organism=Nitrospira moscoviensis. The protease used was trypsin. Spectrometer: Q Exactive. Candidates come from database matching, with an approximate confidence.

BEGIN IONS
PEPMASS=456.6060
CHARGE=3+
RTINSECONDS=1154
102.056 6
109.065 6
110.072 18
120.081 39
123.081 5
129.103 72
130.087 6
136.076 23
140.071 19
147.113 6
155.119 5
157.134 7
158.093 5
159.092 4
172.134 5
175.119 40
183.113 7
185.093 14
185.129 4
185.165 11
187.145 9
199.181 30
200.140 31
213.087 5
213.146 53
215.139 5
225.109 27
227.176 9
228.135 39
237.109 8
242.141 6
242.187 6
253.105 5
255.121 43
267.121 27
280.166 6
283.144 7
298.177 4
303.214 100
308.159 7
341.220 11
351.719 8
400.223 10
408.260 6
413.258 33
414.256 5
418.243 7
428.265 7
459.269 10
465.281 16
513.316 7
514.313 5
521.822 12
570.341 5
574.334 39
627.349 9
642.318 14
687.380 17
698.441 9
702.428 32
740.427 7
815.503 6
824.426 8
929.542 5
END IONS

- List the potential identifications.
  [Gln->pyro-Glu]-QTIINIKGVDKR
Estimated confidence: high, 99%
Could also be: none

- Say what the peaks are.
  y1 175.119
y2 303.214
y3 418.243
y5 574.334
y6 702.428
y6^2 351.719
y7 815.503
y7^2 408.260
y8^2 465.281
y9^2 521.822
b2 213.087
y1-17 158.093
y9-17^2 513.316
b3-18 308.159
a2 185.093
a3 298.177
int. IIN 341.220
int. KGVD 400.223

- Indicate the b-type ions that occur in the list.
  b2.

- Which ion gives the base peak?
  The peak at m/z 303.214 is assigned to y2, which represents the last 2 residues (KR), charge 1+.

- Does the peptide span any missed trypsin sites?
  2; cleavage was missed after K7 and K11.